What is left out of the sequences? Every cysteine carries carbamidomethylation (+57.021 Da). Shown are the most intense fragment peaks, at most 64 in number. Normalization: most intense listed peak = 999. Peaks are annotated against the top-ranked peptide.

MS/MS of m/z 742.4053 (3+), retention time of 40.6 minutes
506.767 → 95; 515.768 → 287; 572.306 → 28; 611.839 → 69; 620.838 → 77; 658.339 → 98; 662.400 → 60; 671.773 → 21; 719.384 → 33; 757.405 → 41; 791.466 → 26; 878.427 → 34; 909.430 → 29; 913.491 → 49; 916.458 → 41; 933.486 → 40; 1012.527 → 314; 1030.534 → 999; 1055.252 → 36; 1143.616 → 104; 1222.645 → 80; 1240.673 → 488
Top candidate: no reliable match
Precursor neutral mass: 2224.194 Da

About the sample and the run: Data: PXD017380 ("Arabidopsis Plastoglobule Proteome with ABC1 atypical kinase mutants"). The origin of the sample is Arabidopsis thaliana. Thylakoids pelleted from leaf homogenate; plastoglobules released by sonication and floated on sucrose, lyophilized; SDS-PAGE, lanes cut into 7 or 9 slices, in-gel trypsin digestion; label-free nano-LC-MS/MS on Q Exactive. Conditions of this sample: strain: Col-0; time: 2.5 weeks growth; medium: soil, 16 hour photoperiod. Cleaved with trypsin. Instrument of acquisition: Q Exactive.